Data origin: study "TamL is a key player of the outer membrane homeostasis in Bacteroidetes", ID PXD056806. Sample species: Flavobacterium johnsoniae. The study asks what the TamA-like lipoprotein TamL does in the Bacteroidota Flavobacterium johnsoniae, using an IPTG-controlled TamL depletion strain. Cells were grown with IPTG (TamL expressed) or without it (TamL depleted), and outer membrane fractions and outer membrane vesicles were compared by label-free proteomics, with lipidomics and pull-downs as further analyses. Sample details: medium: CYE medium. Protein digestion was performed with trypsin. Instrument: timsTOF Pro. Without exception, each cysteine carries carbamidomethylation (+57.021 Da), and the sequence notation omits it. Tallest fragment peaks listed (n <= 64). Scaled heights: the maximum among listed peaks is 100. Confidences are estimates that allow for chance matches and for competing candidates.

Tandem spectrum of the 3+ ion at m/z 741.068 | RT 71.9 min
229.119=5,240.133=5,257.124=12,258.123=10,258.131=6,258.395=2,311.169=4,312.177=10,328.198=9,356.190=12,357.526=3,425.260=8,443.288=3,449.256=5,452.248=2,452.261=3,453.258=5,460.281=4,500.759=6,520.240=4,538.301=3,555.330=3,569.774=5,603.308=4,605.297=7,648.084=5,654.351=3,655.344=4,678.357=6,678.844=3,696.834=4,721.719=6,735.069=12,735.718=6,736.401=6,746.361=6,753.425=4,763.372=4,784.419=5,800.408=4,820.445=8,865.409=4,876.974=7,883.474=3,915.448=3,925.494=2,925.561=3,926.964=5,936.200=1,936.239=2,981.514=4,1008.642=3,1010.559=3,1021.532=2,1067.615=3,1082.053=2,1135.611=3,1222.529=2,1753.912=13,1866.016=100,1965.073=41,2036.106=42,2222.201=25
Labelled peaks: [(229.119, "internal-VE"), (257.124, "b3"), (311.169, "internal-VNP"), (328.198, "a4"), (356.190, "b4"), (452.248, "b5-NH3"), (460.281, "y4"), (654.351, "b7"), (678.357, "y12^2"), (735.069, "precursor-H2O^3"), (784.419, "y14^2"), (800.408, "y7"), (876.974, "y16^2"), (1866.016, "y17"), (1965.073, "y18"), (2036.106, "y19")]
Rank 1: ANAVLNALVERGVNPENLEAK
Confidence in the match: 0.90
Theoretical neutral mass: 2220.1862 Da | Explained intensity: 54% | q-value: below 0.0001 | Protein match: Thrombospondin type 3 repeat-containing protein (SAMN05444388_109118, A0A1M5S404) | Location: 431-451 | Organism: Flavobacterium johnsoniae | Observed mass: 2220.182 Da